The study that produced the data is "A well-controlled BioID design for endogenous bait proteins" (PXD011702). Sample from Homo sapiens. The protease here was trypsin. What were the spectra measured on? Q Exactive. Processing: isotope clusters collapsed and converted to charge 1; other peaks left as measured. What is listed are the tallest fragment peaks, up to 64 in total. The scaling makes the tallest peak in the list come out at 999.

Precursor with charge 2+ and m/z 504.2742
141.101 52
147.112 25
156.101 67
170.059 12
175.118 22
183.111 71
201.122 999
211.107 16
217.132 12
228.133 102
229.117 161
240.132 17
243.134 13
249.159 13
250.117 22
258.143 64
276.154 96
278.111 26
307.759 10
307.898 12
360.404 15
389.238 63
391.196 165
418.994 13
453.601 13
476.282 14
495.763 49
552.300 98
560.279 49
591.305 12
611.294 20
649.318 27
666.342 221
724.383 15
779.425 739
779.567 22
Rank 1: DILNYLEK (prob. 99%)
Mods: none | Bonds covered: 6 of 7 | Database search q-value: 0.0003 | Protein match: Lipoamide acyltransferase component of branched-chain alpha-keto acid dehydrogenase complex, mitochondrial (DBT, P11182) | Position in protein: 204-211 | Organism: Homo sapiens | Precursor neutral mass: 1006.534 Da
Matched peaks:
141.101 52 unassigned
147.112 25 y1
156.101 67 unassigned
170.059 12 unassigned
175.118 22 unassigned
183.111 71 unassigned
201.122 999 a2
211.107 16 b2-H2O
217.132 12 unassigned
228.133 102 internal LN
229.117 161 b2
240.132 17 unassigned
243.134 13 internal LE
249.159 13 unassigned
250.117 22 internal NY-CO
258.143 64 y2-H2O
276.154 96 y2
278.111 26 internal NY
307.759 10 unassigned
307.898 12 unassigned
360.404 15 unassigned
389.238 63 y3
391.196 165 internal LNY
418.994 13 unassigned
453.601 13 unassigned
476.282 14 unassigned
495.763 49 precursor-NH3(2+)
552.300 98 y4
560.279 49 unassigned
591.305 12 unassigned
611.294 20 unassigned
649.318 27 y5-NH3
666.342 221 y5
724.383 15 unassigned
779.425 739 y6
779.567 22 unassigned